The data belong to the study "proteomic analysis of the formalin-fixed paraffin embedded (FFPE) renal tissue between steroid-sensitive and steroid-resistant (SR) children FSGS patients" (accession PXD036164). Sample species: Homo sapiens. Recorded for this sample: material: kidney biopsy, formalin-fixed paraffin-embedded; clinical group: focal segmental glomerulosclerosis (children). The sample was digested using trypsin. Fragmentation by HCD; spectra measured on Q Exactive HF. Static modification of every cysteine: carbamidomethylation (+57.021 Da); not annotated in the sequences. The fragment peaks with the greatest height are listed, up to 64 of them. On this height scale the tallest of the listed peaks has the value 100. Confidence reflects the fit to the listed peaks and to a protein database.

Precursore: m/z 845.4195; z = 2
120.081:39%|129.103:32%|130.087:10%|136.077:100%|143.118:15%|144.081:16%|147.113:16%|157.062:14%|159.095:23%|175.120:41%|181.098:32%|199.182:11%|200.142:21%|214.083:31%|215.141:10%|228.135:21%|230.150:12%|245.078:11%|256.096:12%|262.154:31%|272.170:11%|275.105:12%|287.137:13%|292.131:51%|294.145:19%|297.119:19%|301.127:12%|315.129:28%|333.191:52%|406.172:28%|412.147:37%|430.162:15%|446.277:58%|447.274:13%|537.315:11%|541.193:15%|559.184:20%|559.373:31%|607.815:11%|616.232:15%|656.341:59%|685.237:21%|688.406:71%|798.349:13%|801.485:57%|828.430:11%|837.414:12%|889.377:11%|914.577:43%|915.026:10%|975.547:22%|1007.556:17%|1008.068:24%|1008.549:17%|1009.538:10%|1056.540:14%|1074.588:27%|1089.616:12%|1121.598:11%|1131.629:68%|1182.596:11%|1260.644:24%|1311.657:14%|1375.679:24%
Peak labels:
mz,ion
175.120,y1
262.154,y2
333.191,y3
446.277,y4
688.406,y6
801.485,y7
914.577,y8
1074.588,y9
1131.629,y10
1260.644,y11
1375.679,y12
157.062,b2
214.083,b3
315.129,b4
430.162,b5
616.232,b7
297.119,b4-H2O
412.147,b5-H2O
541.193,b6-H2O
287.137,a4
245.078,DE internal
Plausible peptides:
  (fo)-GAGTDEGCLIEILASR (confidence 85%)
  something else (confidence 15%)
Modified residues: formylation on the N-terminus; Formula: C69H116N20O27S; Mass error: +12.1 ppm; Intensity explained: 44%; Bond coverage: 13 of 15; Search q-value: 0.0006; Source protein: Annexin A4 (ANXA4, P09525)